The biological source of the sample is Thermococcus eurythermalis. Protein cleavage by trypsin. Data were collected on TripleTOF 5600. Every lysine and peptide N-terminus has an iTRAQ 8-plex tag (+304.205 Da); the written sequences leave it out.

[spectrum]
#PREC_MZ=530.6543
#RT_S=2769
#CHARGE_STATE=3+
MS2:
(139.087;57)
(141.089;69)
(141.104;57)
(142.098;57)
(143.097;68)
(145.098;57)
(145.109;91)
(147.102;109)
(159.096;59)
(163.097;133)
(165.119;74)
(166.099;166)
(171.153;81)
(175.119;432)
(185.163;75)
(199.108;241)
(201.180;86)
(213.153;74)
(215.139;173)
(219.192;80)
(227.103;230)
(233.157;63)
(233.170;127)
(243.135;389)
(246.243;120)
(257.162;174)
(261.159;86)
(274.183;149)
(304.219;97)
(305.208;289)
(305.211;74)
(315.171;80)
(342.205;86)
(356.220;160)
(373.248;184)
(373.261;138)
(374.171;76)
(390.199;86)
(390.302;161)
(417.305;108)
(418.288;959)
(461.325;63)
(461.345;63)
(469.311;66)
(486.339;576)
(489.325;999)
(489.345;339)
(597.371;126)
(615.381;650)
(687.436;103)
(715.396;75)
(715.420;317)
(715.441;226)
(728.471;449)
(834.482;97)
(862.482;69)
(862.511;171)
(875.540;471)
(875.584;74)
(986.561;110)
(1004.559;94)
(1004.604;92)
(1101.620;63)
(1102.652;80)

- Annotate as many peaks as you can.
  175.119  y1 +R
274.183  y2 +V
373.261  y3 +V
486.339  y4 +L
615.381  y5 +E
728.471  y6 +L
875.540  y7 +F
1004.559  y8 +E
1101.620  y9 +P
489.325  b2 +IA
715.420  b4 +PE
862.511  b5 +F
257.162  y2-NH3
469.311  y4-NH3
597.371  y5-H2O
356.220  y6-NH3++
986.561  y8-H2O
390.302  a1
461.345  a2
687.436  a4
199.108  int(PE-CO)
215.139  int(LE-CO)
227.103  int(PE)
243.135  int(LE)
261.159  int(FL)
374.171  int(PEF)
390.199  int(EFL)
305.211  whole tag

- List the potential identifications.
  IAPEFLELVVR (0.99)